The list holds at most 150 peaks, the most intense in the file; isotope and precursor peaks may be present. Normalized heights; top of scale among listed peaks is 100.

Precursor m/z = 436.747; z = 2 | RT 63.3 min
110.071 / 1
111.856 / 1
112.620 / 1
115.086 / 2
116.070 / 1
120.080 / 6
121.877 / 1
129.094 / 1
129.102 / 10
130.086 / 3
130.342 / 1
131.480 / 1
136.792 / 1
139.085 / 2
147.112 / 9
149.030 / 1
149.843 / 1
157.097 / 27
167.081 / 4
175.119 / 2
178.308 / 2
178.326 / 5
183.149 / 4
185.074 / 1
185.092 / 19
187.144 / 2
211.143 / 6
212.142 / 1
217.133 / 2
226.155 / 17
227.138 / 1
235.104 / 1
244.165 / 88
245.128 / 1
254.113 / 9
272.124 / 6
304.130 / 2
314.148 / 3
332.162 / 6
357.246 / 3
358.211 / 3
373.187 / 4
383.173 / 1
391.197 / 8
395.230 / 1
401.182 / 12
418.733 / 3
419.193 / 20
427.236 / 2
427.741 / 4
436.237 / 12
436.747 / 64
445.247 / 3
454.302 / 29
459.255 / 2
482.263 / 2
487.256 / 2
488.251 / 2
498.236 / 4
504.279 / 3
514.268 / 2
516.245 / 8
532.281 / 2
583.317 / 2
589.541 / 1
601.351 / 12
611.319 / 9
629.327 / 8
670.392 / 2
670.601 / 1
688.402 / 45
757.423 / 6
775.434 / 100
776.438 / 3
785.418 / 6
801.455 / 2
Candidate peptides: {"PSSFPLPK": "confident"}
Modified residues: none | Elemental formula: C42H65N9O11 | Calculated mass: 871.4804 Da | Cleavages seen: 7 of 7 | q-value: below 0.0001 | Cleavage: one end was not made by the enzyme
Labelled peaks: 775.43 y7, 244.17 y2, 436.75 precursor++, 688.40 y6, 454.30 y4, 157.10 a2, 419.19 b4, 185.09 b2, 226.16 y2-H2O, 401.18 b4-H2O, 129.10 y1-H2O, 254.11 b3-H2O, 147.11 y1, 611.32 b6-H2O, 516.25 b5, 629.33 b6, 391.20 a4, 211.14 internal PL, 120.08 immonium F, 332.16 internal SFP, 272.12 b3, 757.42 y7-H2O, 183.15 internal PL-CO, 167.08 b2-H2O, 498.24 b5-H2O, 427.74 precursor-H2O++, 358.21 internal FPL, 130.09 y1-NH3, 314.15 internal SFP-H2O, 445.25 internal SFPL, 357.25 y3, 776.44 y7 isotope, 670.39 y6-H2O, 488.25 a5, 217.13 internal FP-CO, 245.13 internal FP, 227.14 y2-NH3

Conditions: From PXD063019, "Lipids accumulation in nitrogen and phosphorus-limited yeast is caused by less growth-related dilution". Species in the dataset: Yarrowia lipolytica and Rhodotorula toruloides. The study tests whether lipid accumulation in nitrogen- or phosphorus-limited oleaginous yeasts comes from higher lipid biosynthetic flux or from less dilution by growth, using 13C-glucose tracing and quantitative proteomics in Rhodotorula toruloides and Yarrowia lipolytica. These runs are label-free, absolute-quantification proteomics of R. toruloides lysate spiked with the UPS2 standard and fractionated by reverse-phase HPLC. Sample details: strain: IFO0880; material: cells; method: label-free data-dependent acquisition, Orbitrap Fusion Lumos. Proteolysis: trypsin. Ion dissociation was performed by HCD.